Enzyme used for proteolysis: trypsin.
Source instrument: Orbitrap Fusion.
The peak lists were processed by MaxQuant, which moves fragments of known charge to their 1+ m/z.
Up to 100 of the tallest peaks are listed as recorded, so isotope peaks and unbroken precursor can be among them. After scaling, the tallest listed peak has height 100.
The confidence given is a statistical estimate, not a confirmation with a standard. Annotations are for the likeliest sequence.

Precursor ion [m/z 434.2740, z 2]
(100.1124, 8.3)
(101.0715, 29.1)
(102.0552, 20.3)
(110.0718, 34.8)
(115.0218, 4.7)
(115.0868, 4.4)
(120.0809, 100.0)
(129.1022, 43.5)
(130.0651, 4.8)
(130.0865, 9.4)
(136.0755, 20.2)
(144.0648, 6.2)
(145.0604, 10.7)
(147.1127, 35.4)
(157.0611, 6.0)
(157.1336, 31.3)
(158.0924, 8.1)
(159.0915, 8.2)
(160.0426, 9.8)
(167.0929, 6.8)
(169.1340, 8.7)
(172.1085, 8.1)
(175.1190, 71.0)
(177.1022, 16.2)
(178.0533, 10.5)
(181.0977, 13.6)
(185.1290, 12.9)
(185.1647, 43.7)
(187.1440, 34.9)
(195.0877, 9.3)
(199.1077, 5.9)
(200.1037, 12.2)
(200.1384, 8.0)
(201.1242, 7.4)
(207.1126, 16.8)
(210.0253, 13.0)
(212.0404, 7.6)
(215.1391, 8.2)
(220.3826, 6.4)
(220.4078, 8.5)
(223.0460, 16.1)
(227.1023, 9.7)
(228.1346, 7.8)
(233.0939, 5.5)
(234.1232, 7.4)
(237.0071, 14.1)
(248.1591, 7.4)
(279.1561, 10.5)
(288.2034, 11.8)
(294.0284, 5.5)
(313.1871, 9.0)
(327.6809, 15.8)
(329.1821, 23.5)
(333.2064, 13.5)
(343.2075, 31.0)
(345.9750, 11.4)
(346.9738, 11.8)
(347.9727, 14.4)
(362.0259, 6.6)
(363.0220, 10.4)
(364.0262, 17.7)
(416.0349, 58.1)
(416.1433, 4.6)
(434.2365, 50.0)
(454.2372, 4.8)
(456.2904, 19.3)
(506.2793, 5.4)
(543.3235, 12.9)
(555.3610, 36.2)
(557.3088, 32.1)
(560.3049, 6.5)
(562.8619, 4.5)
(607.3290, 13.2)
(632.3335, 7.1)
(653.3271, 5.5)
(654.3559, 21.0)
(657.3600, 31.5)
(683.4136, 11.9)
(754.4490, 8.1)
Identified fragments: immonium Q 101.0715; a2 157.1336; y1-NH3 158.0924; y1 175.1190; b2 185.1290; b3 313.1871; y3 343.2075; y4 456.2904; y5 555.3610; y6 683.4136; y7 754.4490
Hits:
1) LAQVLPAR | 99%
Elemental formula: C39H70N12O10 | Precursor mass error: -0.4 ppm | Matched intensity: 20% | Backbone bonds with an ion: 6 of 7 | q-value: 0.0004